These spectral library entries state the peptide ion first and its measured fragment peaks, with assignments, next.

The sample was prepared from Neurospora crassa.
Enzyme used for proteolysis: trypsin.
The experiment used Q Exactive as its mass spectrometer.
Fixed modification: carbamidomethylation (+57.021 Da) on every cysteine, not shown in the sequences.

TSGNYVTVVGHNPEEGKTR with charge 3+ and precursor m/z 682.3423
<pre>
101.07(12)
110.07(71) [imm. H]
116.07(29)
129.10(69)
136.08(63) [imm. Y]
147.11(14)
161.09(73) [a2]
171.08(27) [b2-H2O]
172.07(13) [int. GN]
173.13(35) [int. VT-CO]
175.12(73) [y1]
189.09(32) [b2]
201.12(35) [int. VT]
228.10(28) [b3-H2O]
250.12(11)
253.09(13)
282.18(12)
352.16(36)
380.21(12)
400.16(26)
408.20(11) [int. VGHN]
478.20(11)
499.23(39)
534.27(11) [y9^2+]
562.78(24) [y10^2+]
570.27(11)
584.28(24)
590.32(12) [y5]
612.32(41) [y11^2+]
618.30(12)
712.37(53) [y13^2+]
757.38(13)
761.90(24) [y14^2+]
816.42(100) [y7]
930.47(58) [y8]
1067.51(25) [y9]
1080.61(30)
1124.56(54) [y10]
1125.53(32)
1223.59(34)
</pre>
Match probability: 99%

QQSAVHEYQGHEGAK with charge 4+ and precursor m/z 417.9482
<pre>
101.07(14) [a1]
102.06(8) [imm. E]
110.07(100) [imm. H]
129.07(26) [int. GA]
129.10(30) [y1-H2O]
130.09(21) [y1-NH3]
131.08(6) [int. SA-CO]
136.06(6)
136.08(16) [imm. Y]
143.12(7)
147.11(14) [y1]
159.08(6) [int. SA]
167.09(5)
195.07(6)
212.10(7)
237.13(6) [int. VH]
239.11(11) [b2-H2O]
240.10(12) [b2-NH3]
249.10(5) [int. HE-H2O]
265.12(6)
267.11(13) [int. HE]
271.14(5) [y5^2+]
275.17(14) [y3]
317.16(8) [b6-H2O^2+]
324.13(5) [int. GHE]
381.68(7) [b7-H2O^2+]
385.85(12) [y10^3+]
386.20(7) [y4-H2O]
397.18(11) [b4-H2O]
404.22(12) [y4]
407.19(9)
469.69(7)
496.26(14) [b5-H2O]
541.28(7) [y5]
569.75(5) [y10-NH3^2+]
578.26(9) [y10^2+]
598.30(14) [y6]
615.25(5)
709.33(5) [y7-NH3]
889.41(7) [y8]
</pre>
Match probability: 99%

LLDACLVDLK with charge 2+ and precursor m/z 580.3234
<pre>
129.10(17) [y1-H2O]
130.09(4) [y1-NH3]
133.04(15) [imm. C(cam)]
145.10(3)
147.11(16) [y1]
173.09(4)
187.07(4) [int. DA]
199.18(100) [a2]
201.12(4) [int. LD-CO]
214.15(3)
227.18(18) [b2]
229.12(4) [int. LD]
232.07(12) [int. AC]
242.19(3) [y2-H2O]
244.16(5)
246.13(6) [int. CL-CO]
254.15(3)
256.09(10)
260.20(32) [y2]
261.20(3)
274.12(12) [int. CL]
328.19(3) [int. LVD]
342.20(10) [b3]
345.16(10) [int. ACL]
347.10(37) [int. DAC]
369.18(17)
373.19(6) [int. CLV]
375.23(22) [y3]
460.19(22) [int. LDAC]
474.29(14) [y4]
488.22(6) [int. CLVD]
559.25(12)
587.37(6) [y5]
674.28(5)
747.40(5) [y6]
791.60(3)
818.44(5) [y7]
933.46(25) [y8]
1041.92(3)
1046.54(5) [y9]
</pre>
Match probability: 99%

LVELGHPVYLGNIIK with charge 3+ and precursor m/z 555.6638
<pre>
110.07(40) [imm. H]
120.08(14)
129.10(14) [y1-H2O]
130.09(7) [y1-NH3]
136.08(10) [imm. Y]
147.11(15) [y1]
157.10(10)
167.09(16) [int. GH-CO]
169.13(8)
171.11(6) [int. LG]
175.12(13)
185.16(100) [a2]
195.09(9) [int. GH]
201.12(9) [int. VE-CO]
213.16(32) [b2]
229.12(8) [int. VE]
233.16(15)
260.20(10) [y2]
261.16(16)
284.20(8)
285.16(6) [int. LGN]
286.14(13)
322.67(13)
342.20(6) [b3]
360.19(8) [int. PVY]
391.21(15) [int. GHPV]
399.23(10) [int. VELG]
409.22(10)
419.21(8)
437.22(10) [int. ELGH]
544.35(6) [y5]
547.28(8)
627.31(10)
644.34(66) [int. PVYLGN]
757.42(9)
820.50(10) [y7]
828.42(27)
942.47(7)
1016.61(28) [y9]
1080.55(6)
</pre>
Match probability: 99%